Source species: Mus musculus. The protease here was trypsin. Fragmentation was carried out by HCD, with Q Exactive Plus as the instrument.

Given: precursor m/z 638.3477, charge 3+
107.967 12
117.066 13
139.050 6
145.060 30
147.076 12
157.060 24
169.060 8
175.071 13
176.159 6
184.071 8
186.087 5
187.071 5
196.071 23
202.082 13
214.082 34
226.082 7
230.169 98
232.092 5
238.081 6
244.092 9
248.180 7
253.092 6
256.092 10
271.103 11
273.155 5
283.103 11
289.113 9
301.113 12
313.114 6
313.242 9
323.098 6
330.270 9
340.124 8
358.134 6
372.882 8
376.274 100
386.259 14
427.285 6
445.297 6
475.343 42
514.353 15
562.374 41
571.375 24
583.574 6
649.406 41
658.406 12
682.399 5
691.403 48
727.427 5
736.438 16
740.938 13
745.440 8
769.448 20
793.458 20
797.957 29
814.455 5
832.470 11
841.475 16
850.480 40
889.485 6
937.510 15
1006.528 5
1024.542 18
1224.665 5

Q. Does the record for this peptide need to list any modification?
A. Yes, it carries a TMT 6/10/11-plex tag on K8 and a TMT 6/10/11-plex tag on K17.

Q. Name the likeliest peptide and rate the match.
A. GSSSGGVK[TMT6plex]SSGGSSSVK[TMT6plex] (secure)

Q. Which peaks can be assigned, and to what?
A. 117.066 (a2), 145.060 (b2), 147.076 (internal-SS-CO), 157.060 (internal-SS-H2O), 175.071 (internal-SS), 184.071 (internal-SGG-H2O), 202.082 (internal-SGG), 214.082 (b3-H2O), 230.169 (intact tag), 232.092 (b3), 289.113 (internal-SSGG), 301.113 (b4-H2O), 358.134 (b5-H2O), 376.274 (y1), 427.285 (internal-K[TMT6plex]S-H2O), 445.297 (internal-K[TMT6plex]S), 475.343 (y2), 514.353 (internal-GVK[TMT6plex]), 562.374 (y3), 571.375 (internal-GGVK[TMT6plex]), 649.406 (y4), 682.399 (y10-H2O++), 691.403 (y10++), 736.438 (y5), 740.938 (y11++), 769.448 (y12++), 793.458 (y6), 797.957 (y13++), 832.470 (y7-H2O), 841.475 (y14++), 850.480 (y7), 889.485 (b8), 937.510 (y8), 1006.528 (y9-H2O), 1024.542 (y9)